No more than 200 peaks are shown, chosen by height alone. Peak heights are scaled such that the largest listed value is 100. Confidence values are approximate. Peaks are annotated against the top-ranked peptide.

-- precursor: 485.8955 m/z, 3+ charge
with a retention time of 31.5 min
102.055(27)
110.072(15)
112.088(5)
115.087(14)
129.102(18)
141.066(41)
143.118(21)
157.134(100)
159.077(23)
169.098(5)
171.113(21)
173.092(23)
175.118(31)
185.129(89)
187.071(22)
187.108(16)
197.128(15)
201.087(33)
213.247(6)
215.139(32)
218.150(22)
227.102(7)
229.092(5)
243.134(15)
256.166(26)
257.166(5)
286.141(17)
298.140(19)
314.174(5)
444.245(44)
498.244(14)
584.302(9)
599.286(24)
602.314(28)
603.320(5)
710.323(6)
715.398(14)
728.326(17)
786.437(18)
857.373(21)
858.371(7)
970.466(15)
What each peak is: 175.12 (y1), 498.24 (y4), 599.29 (y5), 728.33 (y6), 970.47 (y8), 187.07 (b2), 286.14 (b3), 857.37 (b8), 710.32 (b7-H2O), 159.08 (a2), 102.06 (immonium E), 110.07 (immonium H), 112.09 (immonium R-NH3), 858.37 (b8 isotope)
Proposed sequence: ADVAELEETGHER
How sure: 99%
PTMs: none; Explained intensity: 27%; Order taken from the database: A1-D2, A4-E5, L6-E7, G10-E12
Further peaks fit a co-eluting peptide: LAAIGTPEAK [z=2] - 185.13 (b2), 218.15 (y2), 256.17 (b3), 444.25 (y4), 602.31 (y6), 715.40 (y7), 786.44 (y8)

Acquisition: The sample originates from Microbacterium sp. LEw-1055. The sample: strain: Viu22. Proteolysis: trypsin. Instrument = Q Exactive HF.